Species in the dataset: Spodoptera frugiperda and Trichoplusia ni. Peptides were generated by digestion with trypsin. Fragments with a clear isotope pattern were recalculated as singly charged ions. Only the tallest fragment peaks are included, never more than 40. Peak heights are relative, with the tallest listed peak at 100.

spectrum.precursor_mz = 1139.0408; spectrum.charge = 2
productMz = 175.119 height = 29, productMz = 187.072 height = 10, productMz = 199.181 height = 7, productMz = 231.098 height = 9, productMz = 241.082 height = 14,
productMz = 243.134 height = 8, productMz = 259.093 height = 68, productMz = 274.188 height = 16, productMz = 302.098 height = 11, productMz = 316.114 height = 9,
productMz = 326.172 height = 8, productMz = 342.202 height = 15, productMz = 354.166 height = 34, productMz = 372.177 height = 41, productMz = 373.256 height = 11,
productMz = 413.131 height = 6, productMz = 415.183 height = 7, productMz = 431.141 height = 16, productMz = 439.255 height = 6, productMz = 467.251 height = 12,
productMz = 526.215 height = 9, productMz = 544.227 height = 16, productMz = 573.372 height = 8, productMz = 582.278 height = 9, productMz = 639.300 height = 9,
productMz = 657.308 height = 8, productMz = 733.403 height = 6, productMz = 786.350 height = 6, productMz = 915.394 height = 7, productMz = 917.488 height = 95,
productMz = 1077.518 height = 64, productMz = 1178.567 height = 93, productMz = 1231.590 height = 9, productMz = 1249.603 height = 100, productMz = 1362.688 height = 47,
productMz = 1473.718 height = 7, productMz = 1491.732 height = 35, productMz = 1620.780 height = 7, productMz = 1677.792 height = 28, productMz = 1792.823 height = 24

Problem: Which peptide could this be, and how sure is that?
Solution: EELLDGEELATC[Carbamidomethyl]PSC[Carbamidomethyl]SLVVR
Reliability: 99%

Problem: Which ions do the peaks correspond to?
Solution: 175.12 is y1; 187.07 is internal GE; 231.10 is a2; 241.08 is b2-H2O; 243.13 is internal EL; 259.09 is b2; 274.19 is y2; 302.10 is internal DGE; 316.11 is internal GEE; 342.20 is internal LLD; 354.17 is b3-H2O; 372.18 is b3; 373.26 is y3; 415.18 is internal LDGE; 431.14 is internal DGEE; 467.25 is b4-H2O; 573.37 is y5; 582.28 is b5-H2O; 639.30 is b6-H2O; 657.31 is b6; 733.40 is y6; 786.35 is b7; 915.39 is b8; 917.49 is y8; 1077.52 is y9; 1178.57 is y10; 1231.59 is y11-H2O; 1249.60 is y11; 1362.69 is y12; 1473.72 is y13-H2O; 1491.73 is y13; 1620.78 is y14; 1677.79 is y15; 1792.82 is y16

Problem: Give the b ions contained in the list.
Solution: b2, b3, b6, b7 and b8.

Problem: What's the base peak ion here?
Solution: The ion at m/z 1249.603 is y11, corresponding to the last 11 residues (ATCPSCSLVVR), charge 1+.

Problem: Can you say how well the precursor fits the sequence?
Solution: +0.3 ppm, based on a calculated m/z of 1139.0405.